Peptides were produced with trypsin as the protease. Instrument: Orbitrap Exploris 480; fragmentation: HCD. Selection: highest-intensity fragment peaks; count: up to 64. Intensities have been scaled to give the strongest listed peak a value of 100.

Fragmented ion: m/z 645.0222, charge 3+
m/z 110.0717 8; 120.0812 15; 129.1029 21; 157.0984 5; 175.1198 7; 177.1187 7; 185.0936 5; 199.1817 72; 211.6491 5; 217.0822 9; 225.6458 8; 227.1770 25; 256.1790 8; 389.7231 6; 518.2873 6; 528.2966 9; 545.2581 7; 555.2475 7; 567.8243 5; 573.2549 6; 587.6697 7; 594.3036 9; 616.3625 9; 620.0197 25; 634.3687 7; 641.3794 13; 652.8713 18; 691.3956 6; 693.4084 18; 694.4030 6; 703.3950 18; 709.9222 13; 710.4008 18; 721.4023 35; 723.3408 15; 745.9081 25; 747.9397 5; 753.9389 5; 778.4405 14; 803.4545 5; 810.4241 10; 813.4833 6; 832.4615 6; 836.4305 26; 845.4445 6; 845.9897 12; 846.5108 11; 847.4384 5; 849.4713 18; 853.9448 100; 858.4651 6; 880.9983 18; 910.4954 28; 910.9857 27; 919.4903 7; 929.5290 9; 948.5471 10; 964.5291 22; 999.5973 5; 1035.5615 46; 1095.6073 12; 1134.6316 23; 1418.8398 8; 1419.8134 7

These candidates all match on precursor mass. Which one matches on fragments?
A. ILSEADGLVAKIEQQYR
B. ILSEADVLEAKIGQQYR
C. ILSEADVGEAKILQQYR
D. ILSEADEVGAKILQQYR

A. Matches (b and y ions) = 15 for A, 8 for B, 9 for C and 9 for D.

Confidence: 99%
Identified fragments: 175.1198 [y(1)]; 199.1817 [a(2)]; 217.0822 [internal SE]; 227.1770 [b(2)]; 518.2873 [y(8)^2]; 567.8243 [y(9)^2]; 594.3036 [y(4)]; 652.8713 [y(11)^2]; 723.3408 [y(5)]; 745.9081 [y(13)^2]; 810.4241 [y(14)^2]; 836.4305 [y(6)]; 853.9448 [y(15)^2]; 910.4954 [y(16)^2]; 964.5291 [y(7)]; 1035.5615 [y(8)]; 1134.6316 [y(9)]
Likely also present: RVPPPSSPPSASPLLFVAHLANAPR, charge 4, m/z 645.36; its peaks: 256.1790 [b(2)]; 634.3687 [b(6)]; 641.3794 [y(6)]; 721.4023 [b(7)]; 778.4405 [y(7)]; 849.4713 [y(8)]; 948.5471 [y(9)]; 1095.6073 [y(10)]; 1418.8398 [y(13)]